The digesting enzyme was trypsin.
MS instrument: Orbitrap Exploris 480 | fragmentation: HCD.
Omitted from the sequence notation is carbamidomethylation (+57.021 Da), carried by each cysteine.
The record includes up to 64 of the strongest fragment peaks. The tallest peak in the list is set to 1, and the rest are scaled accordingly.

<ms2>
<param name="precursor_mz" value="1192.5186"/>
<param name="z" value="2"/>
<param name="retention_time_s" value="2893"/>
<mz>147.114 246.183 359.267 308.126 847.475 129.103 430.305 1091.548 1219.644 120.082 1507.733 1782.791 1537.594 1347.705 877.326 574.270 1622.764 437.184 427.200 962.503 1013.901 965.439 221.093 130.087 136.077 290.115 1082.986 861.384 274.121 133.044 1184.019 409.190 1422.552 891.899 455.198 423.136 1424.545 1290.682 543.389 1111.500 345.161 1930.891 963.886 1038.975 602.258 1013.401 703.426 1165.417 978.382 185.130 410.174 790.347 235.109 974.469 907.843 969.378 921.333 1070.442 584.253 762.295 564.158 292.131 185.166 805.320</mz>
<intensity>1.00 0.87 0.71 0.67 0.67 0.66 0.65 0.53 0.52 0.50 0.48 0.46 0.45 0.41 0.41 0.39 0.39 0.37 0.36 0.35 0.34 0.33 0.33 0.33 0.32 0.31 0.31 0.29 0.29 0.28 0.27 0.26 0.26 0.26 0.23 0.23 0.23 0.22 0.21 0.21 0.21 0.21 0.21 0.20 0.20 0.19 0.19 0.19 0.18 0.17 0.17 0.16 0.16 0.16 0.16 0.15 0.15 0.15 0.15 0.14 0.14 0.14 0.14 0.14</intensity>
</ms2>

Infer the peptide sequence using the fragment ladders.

A precursor at m/z 1192.5186 with charge 2+ means a neutral mass of 2383.023 Da.

Reading the y ions from the C-terminus, with water plus a proton (19.018) as the start:
y1 147.114: +128.096 = K
y2 246.183: +99.069 = V
y3 359.267: +113.084 = L/I
y4 430.305: +71.038 = A
y5 543.389: +113.084 = L/I
y6 703.426: +160.037 = C(+57.02)
y8 847.475: +144.049 = a gap that could be G + S
y9 962.503: +115.028 = D
y10 1091.548: +129.045 = E
y11 1219.644: +128.096 = K
y12 1290.682: +71.038 = A
y13 1347.705: +57.023 = G
y14 1507.733: +160.028 = C(+57.02)
y15 1622.764: +115.031 = D
y16 1782.791: +160.027 = C(+57.02)
Step from the final y ion to the whole peptide (MH+): 601.24 = a stretch of undetermined residues

b ladder, read from the N-terminal end, beginning with a proton (1.007):
b2 221.093: +220.086 = a gap that could be G + Y
b3 308.126: +87.033 = S
b4 455.198: +147.072 = F
b5 602.258: +147.060 = F
b6 762.295: +160.037 = C(+57.02)
b7 877.326: +115.031 = D
b? 1165.417: +288.091 = a gap that could be C(+57.02) + Q
b? 1422.552: +257.135 = a gap that could be A + W, or E + K, or R + T
b? 1537.594: +115.042 = D

From these steps alone: [220.086 Da]SFFCDCGAKED[144.049 Da]CLALVK. Each L may be isoleucine.

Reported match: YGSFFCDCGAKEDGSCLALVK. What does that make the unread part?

220.086 Da is YG, whose residues add up to 220.085.
144.049 Da is GS, whose residues add up to 144.053.
Its calculated mass is 2383.028 Da, and the precursor gives 2383.023.

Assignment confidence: 98%
Ions assigned: 147.114 [y1] | 246.183 [y2] | 359.267 [y3] | 430.305 [y4] | 543.389 [y5] | 703.426 [y6] | 847.475 [y8] | 962.503 [y9] | 1091.548 [y10] | 1219.644 [y11] | 1290.682 [y12] | 1347.705 [y13] | 1507.733 [y14] | 1622.764 [y15] | 1782.791 [y16] | 891.899 [y16(2+)] | 965.439 [y17(2+)] | 1038.975 [y18(2+)] | 221.093 [b2] | 308.126 [b3] | 455.198 [b4] | 602.258 [b5] | 762.295 [b6] | 877.326 [b7] | 1165.417 [b10] | 1422.552 [b12] | 1537.594 [b13] | 921.333 [b16(2+)] | 1013.401 [b18(2+)] | 129.103 [y1-H2O] | 130.087 [y1-NH3] | 290.115 [b3-H2O] | 437.184 [b4-H2O] | 584.253 [b5-H2O] | 969.378 [b17-NH3(2+)] | 427.200 [a4] | 574.270 [a5] | 1184.019 [p-NH3(2+)] | 185.130 [int(LA)] | 235.109 [int(SF)] | 274.121 [int(GSF-H2O)] | 292.131 [int(GSF)] | 345.161 [int(CLA)] | 423.136 [int(FCD)] | 120.082 [Imm-F] | 133.044 [Imm-C(cam)] | 136.077 [Imm-Y] | 1013.901 [b18(2+) isotope]